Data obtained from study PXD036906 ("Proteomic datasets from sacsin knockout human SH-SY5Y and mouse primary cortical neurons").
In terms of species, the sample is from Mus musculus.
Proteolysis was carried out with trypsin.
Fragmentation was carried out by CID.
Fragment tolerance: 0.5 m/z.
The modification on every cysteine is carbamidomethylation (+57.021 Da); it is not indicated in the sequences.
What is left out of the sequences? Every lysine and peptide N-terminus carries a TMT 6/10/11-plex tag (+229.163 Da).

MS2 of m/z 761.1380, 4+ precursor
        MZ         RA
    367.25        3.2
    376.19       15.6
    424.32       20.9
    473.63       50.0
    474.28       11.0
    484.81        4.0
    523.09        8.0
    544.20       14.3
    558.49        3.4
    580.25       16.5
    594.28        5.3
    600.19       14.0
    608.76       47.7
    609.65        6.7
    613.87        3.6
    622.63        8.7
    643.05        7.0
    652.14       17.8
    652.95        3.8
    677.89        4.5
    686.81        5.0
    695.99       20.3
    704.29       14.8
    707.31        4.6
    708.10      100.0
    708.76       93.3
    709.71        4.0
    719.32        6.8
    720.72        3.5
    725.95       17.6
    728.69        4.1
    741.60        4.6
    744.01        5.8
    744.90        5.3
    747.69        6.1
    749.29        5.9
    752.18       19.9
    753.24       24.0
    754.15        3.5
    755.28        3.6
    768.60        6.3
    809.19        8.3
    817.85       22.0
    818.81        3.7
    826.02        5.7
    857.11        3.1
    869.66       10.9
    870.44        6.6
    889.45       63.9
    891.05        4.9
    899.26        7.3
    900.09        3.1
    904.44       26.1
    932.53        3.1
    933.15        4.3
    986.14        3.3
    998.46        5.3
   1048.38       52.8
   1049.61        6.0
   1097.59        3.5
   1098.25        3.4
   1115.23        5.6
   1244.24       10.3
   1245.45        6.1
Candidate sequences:
1) WQPDTEEEYEDSSGNVVNKK (prob. 0.99)
Modified residues: only the fixed ones; Chemical formula: C124[13C]12H208N29[15N]3O46; Intensity explained: 40%; Cleavages seen: 11 of 19; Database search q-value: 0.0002; Protein match: Splicing factor 3A subunit 3 (Sf3a3, Q9D554); Position in protein: 471-490; Protein's organism: Mus musculus; Measured neutral mass: 3040.523 Da
Explained peaks:
  376.19 y1
  424.32 y3^2+
  473.63 y4^2+
  544.20 b2
  580.25 y6^2+
  600.19 y12^3+
  608.76 y7^2+
  695.99 y9^2+
  704.29 b9^2+
  753.24 y10^2+
  817.85 y11^2+
  869.66 b12^2+
  904.44 b13-H2O^2+
  1048.38 b16^2+
  1244.24 b8